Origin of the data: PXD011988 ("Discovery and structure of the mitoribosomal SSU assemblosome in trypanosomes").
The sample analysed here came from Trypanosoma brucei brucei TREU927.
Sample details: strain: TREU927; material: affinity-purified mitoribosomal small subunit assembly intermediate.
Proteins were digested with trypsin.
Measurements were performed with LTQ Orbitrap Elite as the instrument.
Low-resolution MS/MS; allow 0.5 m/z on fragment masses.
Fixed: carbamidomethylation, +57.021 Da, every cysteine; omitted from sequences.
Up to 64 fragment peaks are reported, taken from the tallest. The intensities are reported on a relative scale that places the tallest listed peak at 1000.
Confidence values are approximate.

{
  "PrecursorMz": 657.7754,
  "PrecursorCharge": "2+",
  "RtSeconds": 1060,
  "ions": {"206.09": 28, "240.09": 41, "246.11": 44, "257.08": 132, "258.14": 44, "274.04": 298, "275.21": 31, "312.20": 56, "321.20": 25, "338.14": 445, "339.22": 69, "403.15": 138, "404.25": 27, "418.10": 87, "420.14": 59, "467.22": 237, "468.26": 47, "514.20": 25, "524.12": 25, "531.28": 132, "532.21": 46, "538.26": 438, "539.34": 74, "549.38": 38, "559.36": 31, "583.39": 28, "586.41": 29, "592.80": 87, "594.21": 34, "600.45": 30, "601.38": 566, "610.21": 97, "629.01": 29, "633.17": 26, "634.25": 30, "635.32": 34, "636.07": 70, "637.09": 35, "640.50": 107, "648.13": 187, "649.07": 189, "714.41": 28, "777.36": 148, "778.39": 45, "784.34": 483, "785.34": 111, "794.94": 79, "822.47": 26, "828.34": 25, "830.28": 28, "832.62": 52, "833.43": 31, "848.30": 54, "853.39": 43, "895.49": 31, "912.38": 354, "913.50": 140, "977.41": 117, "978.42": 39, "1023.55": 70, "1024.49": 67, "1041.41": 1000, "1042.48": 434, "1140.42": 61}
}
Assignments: a2 (246.11) | b2-NH3 (257.08) | b2 (274.04) | y2-NH3 (321.20) | y2 (338.14) | b3 (403.15) | b3 iso1 (404.25) | y3 (467.22) | y3 iso1 (468.26) | b4-NH3 (514.20) | b4 (531.28) | b4 iso1 (532.21) | y4 (538.26) | y4 iso1 (539.34) | y9++ (601.38) | a5 (634.25) | y5-H2O (635.32) | precursor-H2O++ (649.07) | b6 (777.36) | b6 iso1 (778.39) | y6 (784.34) | y6 iso1 (785.34) | b7-H2O (830.28) | b7 (848.30) | y7 (912.38) | y7 iso1 (913.50) | b8 (977.41) | b8 iso1 (978.42) | y8 (1041.41) | y8 iso1 (1042.48) | b9 (1140.42)
Top candidate: LCEQMDAEYR
Probability correct: 99%
Lower-ranked matches: none
Modifications: only the fixed ones | Formula: C53H83N15O20S2 | Theoretical neutral mass: 1313.5380 Da | Intensity explained: 78% | Bond coverage: 8 of 9 | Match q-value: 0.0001 | Source protein: Uncharacterized protein (Tb11.02.5780, Q384M7) | Residues: 126-135 | Protein's organism: Trypanosoma brucei | Measured neutral mass: 1313.536 Da | Residues whose order the peaks leave open: M5-D6